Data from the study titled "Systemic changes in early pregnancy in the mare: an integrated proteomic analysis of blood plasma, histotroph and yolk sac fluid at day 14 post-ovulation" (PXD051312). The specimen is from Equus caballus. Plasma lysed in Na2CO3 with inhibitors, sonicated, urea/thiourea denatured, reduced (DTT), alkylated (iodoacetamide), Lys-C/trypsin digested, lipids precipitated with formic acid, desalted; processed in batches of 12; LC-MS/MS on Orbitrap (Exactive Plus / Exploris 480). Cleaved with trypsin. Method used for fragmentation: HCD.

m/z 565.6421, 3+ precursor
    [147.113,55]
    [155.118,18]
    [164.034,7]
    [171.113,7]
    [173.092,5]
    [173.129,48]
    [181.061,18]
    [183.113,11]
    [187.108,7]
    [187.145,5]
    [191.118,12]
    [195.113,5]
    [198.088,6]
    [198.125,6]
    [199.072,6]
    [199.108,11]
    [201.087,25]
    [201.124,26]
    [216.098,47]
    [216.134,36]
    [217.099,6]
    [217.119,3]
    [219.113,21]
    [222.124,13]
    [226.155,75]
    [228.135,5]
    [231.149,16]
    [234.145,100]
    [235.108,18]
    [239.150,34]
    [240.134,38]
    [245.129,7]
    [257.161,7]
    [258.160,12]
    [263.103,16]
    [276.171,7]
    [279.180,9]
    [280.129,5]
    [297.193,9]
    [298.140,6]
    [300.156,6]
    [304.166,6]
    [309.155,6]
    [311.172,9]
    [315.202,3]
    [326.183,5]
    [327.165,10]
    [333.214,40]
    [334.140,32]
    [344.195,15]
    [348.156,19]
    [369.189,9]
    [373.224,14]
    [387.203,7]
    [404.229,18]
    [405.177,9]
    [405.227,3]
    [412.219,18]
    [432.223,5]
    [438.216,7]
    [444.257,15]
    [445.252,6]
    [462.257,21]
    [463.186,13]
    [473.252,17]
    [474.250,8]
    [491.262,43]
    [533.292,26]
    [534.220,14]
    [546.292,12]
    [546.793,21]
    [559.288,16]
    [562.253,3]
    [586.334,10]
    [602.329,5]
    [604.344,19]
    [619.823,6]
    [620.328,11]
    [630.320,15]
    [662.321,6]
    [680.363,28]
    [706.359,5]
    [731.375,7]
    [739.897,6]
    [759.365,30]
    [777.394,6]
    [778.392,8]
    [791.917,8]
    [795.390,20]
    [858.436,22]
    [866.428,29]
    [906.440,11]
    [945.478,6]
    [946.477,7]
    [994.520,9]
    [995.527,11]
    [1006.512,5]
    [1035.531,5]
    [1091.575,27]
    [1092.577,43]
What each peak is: y1 at 147.113, a2 at 173.129, b2-H2O at 183.113, b2 at 201.124, y2-H2O at 216.134, y2-NH3 at 217.119, y2 at 234.145, int. PKA at 297.193, int. AEV at 300.156, b3-H2O at 311.172, y3-H2O at 315.202, int. SQK-H2O at 326.183, y3 at 333.214, int. ADF at 334.140, int. SQK at 344.195, int. FAE at 348.156, int. KFP at 373.224, int. QKF at 404.229, int. ADFA at 405.177, int. PKAD at 412.219, y4 at 462.257, int. DFAE at 463.186, int. SQKF at 491.262, y5 at 533.292, y10++ at 546.292, int. PKADF at 559.288, b5-H2O at 586.334, b5 at 604.344, y11++ at 619.823, y6 at 680.363, y7 at 795.390, y8 at 866.428, y9 at 994.520, y9 isotope at 995.527, y10 at 1091.575
Interpretation: LSQKFPKADFAEVSK - 99%
Mods: none | Monoisotopic mass: 1693.9039 Da | Mass error: +0.3 ppm | Explained intensity: 48% | From protein: Albumin (ALB, P35747) | Taxon: Equus caballus | Precursor neutral mass: 1693.904 Da | Order not fixed by the main ion series: L1-S2, Q3-K4